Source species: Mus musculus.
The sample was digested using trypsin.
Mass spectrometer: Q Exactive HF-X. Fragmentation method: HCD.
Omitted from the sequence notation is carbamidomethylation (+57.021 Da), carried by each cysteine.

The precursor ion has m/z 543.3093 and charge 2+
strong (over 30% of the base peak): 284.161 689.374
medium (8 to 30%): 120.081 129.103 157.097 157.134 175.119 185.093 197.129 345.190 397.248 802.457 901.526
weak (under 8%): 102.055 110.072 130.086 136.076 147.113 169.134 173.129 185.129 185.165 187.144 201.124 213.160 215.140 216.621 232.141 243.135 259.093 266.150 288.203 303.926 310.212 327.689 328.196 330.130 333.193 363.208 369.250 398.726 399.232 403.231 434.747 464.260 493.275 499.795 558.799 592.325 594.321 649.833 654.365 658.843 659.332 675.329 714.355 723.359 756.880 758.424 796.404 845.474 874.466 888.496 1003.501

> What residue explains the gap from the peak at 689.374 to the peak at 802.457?
Spacing 113.083 -> leucine or isoleucine (L/I), residue mass 113.084.

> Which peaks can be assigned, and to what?
175.12 y1 +R; 464.26 y4 +AFA; 592.33 y5 +Q; 689.37 y6 +P; 345.19 y6++; 802.46 y7 +L; 901.53 y8 +V; 499.80 y9++ +P; 185.09 b2 +SP; 284.16 b3 +V; 397.25 b4 +L; 266.15 b3-H2O; 157.10 a2; 369.25 a4; 169.13 internal PV-CO; 185.17 internal VL-CO; 197.13 internal PV; 213.16 internal VL; 310.21 internal PVL; 120.08 imm. F

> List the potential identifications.
SPVLPQAFAR
Estimated probability: 99%